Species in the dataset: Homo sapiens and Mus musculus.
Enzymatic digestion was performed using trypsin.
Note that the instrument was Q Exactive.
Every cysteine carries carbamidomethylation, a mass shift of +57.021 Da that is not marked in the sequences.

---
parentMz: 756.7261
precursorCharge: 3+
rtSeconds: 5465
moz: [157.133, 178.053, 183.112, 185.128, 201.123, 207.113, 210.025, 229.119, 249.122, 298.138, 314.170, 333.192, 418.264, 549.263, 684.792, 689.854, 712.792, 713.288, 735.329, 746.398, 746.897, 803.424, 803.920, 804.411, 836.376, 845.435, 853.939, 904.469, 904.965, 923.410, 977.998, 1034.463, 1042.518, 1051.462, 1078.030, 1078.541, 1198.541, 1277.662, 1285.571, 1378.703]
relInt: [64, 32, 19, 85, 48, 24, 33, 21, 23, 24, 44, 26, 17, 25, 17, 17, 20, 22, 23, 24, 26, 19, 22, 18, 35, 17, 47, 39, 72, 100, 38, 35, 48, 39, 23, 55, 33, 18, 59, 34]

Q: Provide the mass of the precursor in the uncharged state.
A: In daltons, 2267.156, from (m/z − 1.00728) × 3.

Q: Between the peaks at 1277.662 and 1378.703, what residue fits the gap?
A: Observed 101.041, residue mass 101.048, matched to threonine (T).

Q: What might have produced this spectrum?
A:
1. IAEFTTNLTEEEEKSKSLAK - 0.99

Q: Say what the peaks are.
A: 185.13 b2, 904.97 y16²⁺+i, 157.13 a2, 1078.54 y19²⁺+i, 201.12 y2-NH3, 1042.52 y18²⁺, 853.94 y15²⁺, 314.17 b3, 904.47 y16²⁺, 978.00 y17²⁺, 1378.70 y12, 746.90 y13²⁺+i, 746.40 y13²⁺, 249.12 FT internal, 1078.03 y19²⁺, 803.92 y14²⁺+i, 803.42 y14²⁺, 1277.66 y11, 845.44 y15-NH3²⁺, 418.26 y4, 689.85 y12²⁺
Probable co-eluting peptide: EVSFQSTGESEWK, charge 2, m/z 757.34; its peaks: 229.12 b2, 333.19 y2, 549.26 y4, 735.33 y6, 836.38 b8, 923.41 y8, 1051.46 y9, 1198.54 y10, 1285.57 y11